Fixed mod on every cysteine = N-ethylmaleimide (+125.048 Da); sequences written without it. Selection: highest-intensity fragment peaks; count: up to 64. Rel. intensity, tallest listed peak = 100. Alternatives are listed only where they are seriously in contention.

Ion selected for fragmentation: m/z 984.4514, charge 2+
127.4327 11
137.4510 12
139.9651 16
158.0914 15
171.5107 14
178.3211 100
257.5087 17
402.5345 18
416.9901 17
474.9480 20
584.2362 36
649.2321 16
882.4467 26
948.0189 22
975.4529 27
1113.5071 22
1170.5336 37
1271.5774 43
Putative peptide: [Gln->pyro-Glu]-QTQNELTGEHSCIMIR [90%]
Monoisotopic mass: 1966.8877 Da
Precursor error: +0.3 ppm
Intensity explained: 38%
Bond coverage: 4 of 15
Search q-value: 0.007
Measured neutral mass: 1966.888 Da
Residues the ladder does not order: Q1-E5, E9-R16
Explained peaks: 158.09 is y1-NH3 | 584.24 is b5 | 975.45 is prec-H2O++ | 1113.51 is y8 | 1170.53 is y9 | 1271.58 is y10

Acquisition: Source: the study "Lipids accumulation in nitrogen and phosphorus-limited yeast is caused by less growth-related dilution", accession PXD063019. The study covers Yarrowia lipolytica and Rhodotorula toruloides. Sample details: strain: IFO0880; material: cells; method: label-free data-dependent acquisition, Orbitrap Fusion Lumos. Protease used: trypsin. MS/MS fragmentation: HCD.